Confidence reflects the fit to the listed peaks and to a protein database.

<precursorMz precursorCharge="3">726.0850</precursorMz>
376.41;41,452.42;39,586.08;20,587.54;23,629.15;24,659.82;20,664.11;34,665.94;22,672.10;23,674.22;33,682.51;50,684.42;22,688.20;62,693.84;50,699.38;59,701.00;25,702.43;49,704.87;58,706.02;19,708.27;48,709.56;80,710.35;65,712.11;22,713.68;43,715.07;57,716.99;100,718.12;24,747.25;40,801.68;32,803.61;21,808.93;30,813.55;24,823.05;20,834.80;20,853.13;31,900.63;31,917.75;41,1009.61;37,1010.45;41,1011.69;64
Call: (tmt)-IEVIEIMTDRGSGK(ac)K(tmt) (0.99)
Modified residues: a TMT 6/10/11-plex tag on the N-terminus, acetylation on K14 and a TMT 6/10/11-plex tag on K15; Molecular formula: C89[13C]8H168N22[15N]2O29S; Mass error: -0.3 ppm; Bond coverage: 6 of 14; Precursor neutral mass: 2175.233 Da
Peak assignments:
y1	376.41
y10++	682.51
y12++	803.61
y13++	853.13
y14++	917.75
b4	684.42
b5	813.55
y11++ or y5	747.25

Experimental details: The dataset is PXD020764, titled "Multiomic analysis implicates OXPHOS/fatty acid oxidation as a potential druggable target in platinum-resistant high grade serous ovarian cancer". Sample species: Homo sapiens. The sample: material: cells; health: high grade serous ovarian cancer; extract: acetyl-lysine peptide enrichment (acetylome); multiplexed conditions: cell line pairs (platinum-sensitive and resistant), carboplatin 8 h, 24 h or vehicle, plus bridge channel. Digestion protease: trypsin. MS/MS on Orbitrap Fusion, fragmentation by CID. Fragment m/z values are accurate only to about 0.5.